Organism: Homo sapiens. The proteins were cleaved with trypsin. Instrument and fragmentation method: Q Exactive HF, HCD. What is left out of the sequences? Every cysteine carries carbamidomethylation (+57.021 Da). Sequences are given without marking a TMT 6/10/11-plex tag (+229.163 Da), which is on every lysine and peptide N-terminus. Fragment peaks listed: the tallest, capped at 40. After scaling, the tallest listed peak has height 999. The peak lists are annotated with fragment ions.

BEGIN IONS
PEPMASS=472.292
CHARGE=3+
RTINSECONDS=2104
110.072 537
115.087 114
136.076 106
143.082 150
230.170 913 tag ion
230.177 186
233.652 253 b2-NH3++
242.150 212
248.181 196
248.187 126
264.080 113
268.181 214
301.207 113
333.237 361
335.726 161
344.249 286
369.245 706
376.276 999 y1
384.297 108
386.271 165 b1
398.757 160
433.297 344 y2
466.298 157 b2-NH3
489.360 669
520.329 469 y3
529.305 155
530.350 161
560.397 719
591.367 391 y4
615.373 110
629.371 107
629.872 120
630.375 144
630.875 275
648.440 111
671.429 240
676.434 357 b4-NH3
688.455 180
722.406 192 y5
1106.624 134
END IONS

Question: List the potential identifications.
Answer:
  RPPLMASGK (99%)

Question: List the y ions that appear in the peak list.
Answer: y1, y2, y3, y4 and y5.

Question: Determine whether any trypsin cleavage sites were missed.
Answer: None.

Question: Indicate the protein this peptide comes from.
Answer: DNA-directed RNA polymerase I subunit RPA1 (POLR1A, O95602), residues 925 to 933.